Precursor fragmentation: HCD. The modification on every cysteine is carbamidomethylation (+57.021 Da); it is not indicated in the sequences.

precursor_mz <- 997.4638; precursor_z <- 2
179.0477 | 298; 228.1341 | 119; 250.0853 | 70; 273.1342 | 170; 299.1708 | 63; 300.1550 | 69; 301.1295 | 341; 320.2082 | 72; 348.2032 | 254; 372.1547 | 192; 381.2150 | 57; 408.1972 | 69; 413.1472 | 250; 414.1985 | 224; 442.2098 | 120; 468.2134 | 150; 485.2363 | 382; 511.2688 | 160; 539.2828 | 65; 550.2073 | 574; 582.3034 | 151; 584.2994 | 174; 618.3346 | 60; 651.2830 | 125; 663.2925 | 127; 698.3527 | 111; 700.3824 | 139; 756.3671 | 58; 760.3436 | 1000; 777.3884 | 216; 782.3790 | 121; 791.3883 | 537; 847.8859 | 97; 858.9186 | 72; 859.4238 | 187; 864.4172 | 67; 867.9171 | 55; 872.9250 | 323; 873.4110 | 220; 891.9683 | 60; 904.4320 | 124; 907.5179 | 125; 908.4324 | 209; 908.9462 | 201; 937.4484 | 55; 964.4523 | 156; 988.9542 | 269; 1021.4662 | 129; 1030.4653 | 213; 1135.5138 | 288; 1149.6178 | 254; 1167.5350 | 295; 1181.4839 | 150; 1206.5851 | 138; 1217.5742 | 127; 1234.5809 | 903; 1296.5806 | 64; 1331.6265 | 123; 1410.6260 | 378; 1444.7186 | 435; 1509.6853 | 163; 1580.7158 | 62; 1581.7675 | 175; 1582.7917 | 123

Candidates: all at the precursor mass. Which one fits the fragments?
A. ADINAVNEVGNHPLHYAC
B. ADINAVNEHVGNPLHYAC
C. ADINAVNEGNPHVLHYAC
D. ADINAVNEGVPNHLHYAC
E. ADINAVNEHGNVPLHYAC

Answer E: ADINAVNEHGNVPLHYAC. Totals of matched b and y ions: 25 for A, 27 for B, 23 for C, 23 for D and 30 for E.

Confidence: 99%
Peak identities: {"y1": 179.0477, "int. IN": 228.1341, "y2": 250.0853, "int. HY-28": 273.1342, "int. INA": 299.1708, "b3": 300.1550, "int. HY": 301.1295, "int. PLH": 348.2032, "int. HGNV": 408.1972, "y3": 413.1472, "b4": 414.1985, "b5-17": 468.2134, "b5": 485.2363, "int. PLHY": 511.2688, "y4": 550.2073, "int. PLHYA": 582.3034, "b6": 584.2994, "y5": 663.2925, "b7": 698.3527, "y6": 760.3436, "b15-18^2": 782.3790, "b15^2": 791.3883, "y15^2": 847.8859, "y7": 859.4238, "b16-17^2": 864.4172, "b16^2": 872.9250, "y16^2": 904.4320, "b17^2": 908.4324, "b9": 964.4523, "p-17^2": 988.9542, "b10": 1021.4662, "y9": 1030.4653, "b11": 1135.5138, "y10": 1167.5350, "a12": 1206.5851, "b12": 1234.5809, "y11": 1296.5806, "b13": 1331.6265, "y12": 1410.6260, "b14": 1444.7186, "y13": 1509.6853, "y14": 1580.7158, "b15": 1581.7675}